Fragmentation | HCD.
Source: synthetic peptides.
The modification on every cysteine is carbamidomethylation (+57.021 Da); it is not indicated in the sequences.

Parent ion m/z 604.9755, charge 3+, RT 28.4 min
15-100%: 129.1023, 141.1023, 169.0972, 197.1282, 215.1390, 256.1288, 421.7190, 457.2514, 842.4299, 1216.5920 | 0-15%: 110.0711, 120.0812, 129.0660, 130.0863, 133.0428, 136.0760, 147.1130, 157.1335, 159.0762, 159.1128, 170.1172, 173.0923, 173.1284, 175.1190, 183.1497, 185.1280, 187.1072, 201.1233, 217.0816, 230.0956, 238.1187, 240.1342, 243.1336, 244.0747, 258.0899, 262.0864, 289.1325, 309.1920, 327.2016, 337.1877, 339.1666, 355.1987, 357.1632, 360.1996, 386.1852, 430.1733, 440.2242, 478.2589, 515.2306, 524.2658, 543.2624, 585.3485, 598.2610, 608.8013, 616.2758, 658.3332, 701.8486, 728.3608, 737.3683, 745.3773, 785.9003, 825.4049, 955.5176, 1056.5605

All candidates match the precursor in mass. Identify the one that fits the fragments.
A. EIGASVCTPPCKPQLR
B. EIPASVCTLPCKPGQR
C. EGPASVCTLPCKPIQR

B. b and y ions matched to peaks: 4 for A, 17 for B and 2 for C.

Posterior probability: 99%
Ions assigned: 133.0428: immonium C(cam), 141.1023: int(PA-CO), 159.0762: int(AS), 159.1128: int(SV-CO), 169.0972: int(PA), 175.1190: y1, 187.1072: int(SV), 215.1390: a2, 230.0956: int(PC-CO), 238.1187: int(PAS-H2O), 243.1336: b2, 244.0747: int(CT-H2O), 256.1288: int(PAS), 258.0899: int(PC), 262.0864: int(CT), 289.1325: int(CK), 355.1987: int(PASV), 360.1996: y3, 386.1852: int(PCK), 421.7190: y7++, 440.2242: y4-NH3, 457.2514: y4, 478.2589: y8++, 515.2306: int(PASVC), 524.2658: y14+++, 585.3485: y5, 608.8013: y10++, 616.2758: int(PASVCT), 658.3332: y11++, 701.8486: y12++, 737.3683: y13++, 745.3773: y6, 785.9003: y14++, 825.4049: y7-NH3, 842.4299: y7, 955.5176: y8, 1056.5605: y9, 1216.5920: y10